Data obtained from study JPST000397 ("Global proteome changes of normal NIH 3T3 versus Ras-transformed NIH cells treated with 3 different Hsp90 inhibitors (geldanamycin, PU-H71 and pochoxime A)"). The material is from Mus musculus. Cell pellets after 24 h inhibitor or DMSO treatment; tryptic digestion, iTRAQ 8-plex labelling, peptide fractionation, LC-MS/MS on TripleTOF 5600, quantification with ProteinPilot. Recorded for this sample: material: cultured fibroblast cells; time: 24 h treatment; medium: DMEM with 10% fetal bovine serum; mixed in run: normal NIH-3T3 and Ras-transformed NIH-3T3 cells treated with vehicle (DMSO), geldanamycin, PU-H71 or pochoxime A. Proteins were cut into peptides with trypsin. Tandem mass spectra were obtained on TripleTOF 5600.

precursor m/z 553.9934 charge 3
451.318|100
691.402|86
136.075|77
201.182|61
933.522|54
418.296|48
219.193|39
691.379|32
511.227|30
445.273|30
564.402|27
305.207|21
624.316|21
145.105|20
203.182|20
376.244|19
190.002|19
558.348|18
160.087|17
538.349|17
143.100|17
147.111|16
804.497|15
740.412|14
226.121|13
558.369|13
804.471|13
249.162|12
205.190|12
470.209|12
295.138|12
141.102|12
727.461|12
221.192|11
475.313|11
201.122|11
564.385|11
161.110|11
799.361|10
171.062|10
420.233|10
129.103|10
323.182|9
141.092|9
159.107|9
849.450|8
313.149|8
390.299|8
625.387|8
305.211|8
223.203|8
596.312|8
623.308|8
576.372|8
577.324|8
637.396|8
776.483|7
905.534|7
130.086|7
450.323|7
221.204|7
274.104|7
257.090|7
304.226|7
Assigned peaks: {"Imm-Y": 136.08, "internal GTD": 274.10, "whole tag": 305.21, "a1": 390.30, "b1": 418.30, "y1": 451.32, "b2": 475.31, "b3-H2O": 558.35, "y2": 564.40, "b3": 576.37, "b4": 691.40, "y3": 727.46, "a5": 776.48, "b5": 804.47, "b6": 933.52}
ID: (itraq8)-LGTDLEYLK(itraq8) (99%)
Mods: an iTRAQ 8-plex tag on the N-terminus and an iTRAQ 8-plex tag on K9 | Mass error: -7.3 ppm | Bond coverage: 8 of 8 | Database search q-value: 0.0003 | Neutral mass: 1658.958 Da | Residues whose order the peaks leave open: none